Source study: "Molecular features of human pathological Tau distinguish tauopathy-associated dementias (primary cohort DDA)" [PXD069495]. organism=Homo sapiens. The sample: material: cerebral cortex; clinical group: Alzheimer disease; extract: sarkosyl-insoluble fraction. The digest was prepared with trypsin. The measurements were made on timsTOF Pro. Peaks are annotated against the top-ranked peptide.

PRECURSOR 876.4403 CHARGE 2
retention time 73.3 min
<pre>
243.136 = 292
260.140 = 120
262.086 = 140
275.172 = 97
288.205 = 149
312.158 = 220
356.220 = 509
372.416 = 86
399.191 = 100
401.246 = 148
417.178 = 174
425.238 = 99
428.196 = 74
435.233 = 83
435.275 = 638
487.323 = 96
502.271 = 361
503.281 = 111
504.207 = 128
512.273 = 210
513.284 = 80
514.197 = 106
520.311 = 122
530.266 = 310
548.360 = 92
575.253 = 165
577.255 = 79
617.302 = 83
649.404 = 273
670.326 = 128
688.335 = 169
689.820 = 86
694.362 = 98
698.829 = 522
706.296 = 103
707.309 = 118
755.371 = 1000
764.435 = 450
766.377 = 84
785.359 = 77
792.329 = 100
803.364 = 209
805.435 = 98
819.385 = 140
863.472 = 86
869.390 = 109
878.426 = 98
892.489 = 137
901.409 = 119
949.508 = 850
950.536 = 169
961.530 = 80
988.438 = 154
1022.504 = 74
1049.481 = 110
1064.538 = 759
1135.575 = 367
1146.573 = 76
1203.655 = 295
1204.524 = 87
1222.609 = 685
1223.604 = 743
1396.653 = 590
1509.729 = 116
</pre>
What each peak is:
y2: 288.205
y3: 435.275
y4: 548.360
y5: 649.404
y6: 764.435
y7: 892.489
y8: 949.508
y9: 1064.538
y10: 1135.575
y11: 1222.609
y12: 1396.653
y12(2+): 698.829
y13: 1509.729
y13(2+): 755.371
b2: 243.136
b3: 356.220
b4: 530.266
b5: 617.302
b6: 688.335
b7: 803.364
b9: 988.438
b11: 1204.524
y12-H2O(2+): 689.820
b6-H2O: 670.326
b7-H2O: 785.359
a4: 502.271
int C(pam)S: 262.086
int EIC(pam): 417.178
y11+i: 1223.604
First choice: LEIC(pam)SADGQDTLFLR
Probability: 99%
PTMs: propionamide on C4
Chemical formula: C75H122N20O26S
Precursor error: +5.7 ppm
Share of listed intensity explained: 71%
Bonds covered: 12 of 14
Protein: Alpha-1-syntrophin (SNTA1, Q13424)
Position in protein: 236-250
Species: Homo sapiens
Precursor neutral mass: 1750.866 Da
Order not shown by the fragments: L1-E2, L14-R15